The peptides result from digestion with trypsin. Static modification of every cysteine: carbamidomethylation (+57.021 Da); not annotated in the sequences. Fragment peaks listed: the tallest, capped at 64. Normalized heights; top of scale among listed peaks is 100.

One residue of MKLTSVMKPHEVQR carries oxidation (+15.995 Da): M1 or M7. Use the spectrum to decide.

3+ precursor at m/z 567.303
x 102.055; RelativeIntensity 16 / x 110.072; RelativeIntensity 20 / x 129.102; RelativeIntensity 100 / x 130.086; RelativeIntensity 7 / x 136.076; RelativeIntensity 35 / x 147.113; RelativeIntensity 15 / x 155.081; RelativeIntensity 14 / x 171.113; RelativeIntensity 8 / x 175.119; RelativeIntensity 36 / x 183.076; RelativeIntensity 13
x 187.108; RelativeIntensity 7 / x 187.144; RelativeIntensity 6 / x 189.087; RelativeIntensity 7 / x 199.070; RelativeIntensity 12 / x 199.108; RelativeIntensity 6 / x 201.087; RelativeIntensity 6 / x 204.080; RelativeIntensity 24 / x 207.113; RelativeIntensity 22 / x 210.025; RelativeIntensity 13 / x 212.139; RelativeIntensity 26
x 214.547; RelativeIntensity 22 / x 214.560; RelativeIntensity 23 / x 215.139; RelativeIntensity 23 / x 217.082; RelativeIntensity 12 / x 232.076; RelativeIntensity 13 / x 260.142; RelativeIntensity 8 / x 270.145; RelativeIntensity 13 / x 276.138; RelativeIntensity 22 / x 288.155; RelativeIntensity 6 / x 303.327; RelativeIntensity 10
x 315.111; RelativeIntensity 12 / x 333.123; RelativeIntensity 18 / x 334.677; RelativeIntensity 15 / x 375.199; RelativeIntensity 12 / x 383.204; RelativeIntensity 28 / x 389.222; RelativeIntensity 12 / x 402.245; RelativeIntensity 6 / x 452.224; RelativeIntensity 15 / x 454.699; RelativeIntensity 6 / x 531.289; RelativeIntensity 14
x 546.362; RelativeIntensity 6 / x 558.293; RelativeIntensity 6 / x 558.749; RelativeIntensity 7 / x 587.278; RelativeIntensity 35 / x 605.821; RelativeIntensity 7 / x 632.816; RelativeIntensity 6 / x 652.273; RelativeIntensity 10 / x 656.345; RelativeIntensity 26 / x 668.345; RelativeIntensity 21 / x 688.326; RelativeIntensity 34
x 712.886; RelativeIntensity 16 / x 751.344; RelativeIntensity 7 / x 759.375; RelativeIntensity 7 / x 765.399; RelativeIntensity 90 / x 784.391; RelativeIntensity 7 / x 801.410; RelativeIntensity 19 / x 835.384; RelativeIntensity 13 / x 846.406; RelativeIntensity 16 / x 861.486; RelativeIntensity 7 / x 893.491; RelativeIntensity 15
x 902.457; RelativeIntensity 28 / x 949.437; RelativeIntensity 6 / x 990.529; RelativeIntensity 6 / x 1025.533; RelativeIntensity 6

The modification is placed on M1, which gives M[Oxidation]KLTSVMKPHEVQR. Ion(s) b2 at 276.138, y11 2+ at 656.345 and y12 2+ at 712.886: match for M1, no match for M7.

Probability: 99%
Identified fragments: E immonium = 102.055 | H immonium = 110.072 | y1 = 175.119 | b2-CH4SO = 212.139 | int TSV-H2O = 270.145 | b2 = 276.138 | int TSV = 288.155 | y5 2+ = 334.677 | y6 2+ = 383.204 | b3 = 389.222 | y3 = 402.245 | y4 = 531.289 | y10 2+ = 605.821 | y11 2+ = 656.345 | y5 = 668.345 | y12 2+ = 712.886 | y6 = 765.399 | y7 = 893.491